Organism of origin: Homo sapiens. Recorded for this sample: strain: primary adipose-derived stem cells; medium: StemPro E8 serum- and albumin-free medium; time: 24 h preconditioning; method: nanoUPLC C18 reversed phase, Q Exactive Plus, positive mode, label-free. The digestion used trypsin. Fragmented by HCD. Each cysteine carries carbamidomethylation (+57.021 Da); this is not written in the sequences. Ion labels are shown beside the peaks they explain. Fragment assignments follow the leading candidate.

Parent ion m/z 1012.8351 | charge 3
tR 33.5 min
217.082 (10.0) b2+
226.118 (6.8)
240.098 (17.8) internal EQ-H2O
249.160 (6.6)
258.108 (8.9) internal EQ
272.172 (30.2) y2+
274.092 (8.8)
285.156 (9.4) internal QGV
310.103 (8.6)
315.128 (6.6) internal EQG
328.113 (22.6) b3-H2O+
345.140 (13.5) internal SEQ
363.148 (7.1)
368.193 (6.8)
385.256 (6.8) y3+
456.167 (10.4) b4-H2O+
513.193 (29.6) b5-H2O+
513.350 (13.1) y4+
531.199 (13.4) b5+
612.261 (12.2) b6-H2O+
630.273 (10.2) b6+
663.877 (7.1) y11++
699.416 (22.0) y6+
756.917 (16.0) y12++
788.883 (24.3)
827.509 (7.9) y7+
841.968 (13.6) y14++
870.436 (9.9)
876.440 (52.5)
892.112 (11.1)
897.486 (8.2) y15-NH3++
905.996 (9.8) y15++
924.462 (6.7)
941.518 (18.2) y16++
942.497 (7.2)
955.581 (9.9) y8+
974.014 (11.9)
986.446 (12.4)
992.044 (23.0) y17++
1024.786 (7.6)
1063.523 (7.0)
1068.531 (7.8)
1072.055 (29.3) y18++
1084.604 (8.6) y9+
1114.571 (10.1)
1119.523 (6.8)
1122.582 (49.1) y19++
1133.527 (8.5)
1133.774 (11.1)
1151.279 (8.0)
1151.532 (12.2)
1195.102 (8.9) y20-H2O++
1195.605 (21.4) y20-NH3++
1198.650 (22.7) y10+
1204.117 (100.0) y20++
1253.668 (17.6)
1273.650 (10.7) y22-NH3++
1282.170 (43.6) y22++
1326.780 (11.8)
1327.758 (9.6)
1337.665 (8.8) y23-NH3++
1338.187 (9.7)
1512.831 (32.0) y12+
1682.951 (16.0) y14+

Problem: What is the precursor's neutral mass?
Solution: Using (m/z − 1.00728) × 3, the mass is 3035.483 Da.

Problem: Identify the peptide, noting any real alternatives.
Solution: ESEQGVYTCTAQGIWKNEQKGEKIPR (confident)

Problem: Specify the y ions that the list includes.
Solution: y2, y3, y4, y6, y7, y8, y9, y10, y11, y12, y14, y15, y16, y17, y18, y19, y20 and y22.

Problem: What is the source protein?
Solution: Complement C1r subcomponent (C1R, P00736), residues 421 to 446.

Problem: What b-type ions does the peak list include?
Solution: b2, b5 and b6.

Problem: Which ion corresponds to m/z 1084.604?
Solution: What appears at m/z 1084.604 is y9+, namely the last 9 residues (EQKGEKIPR), charge 1+.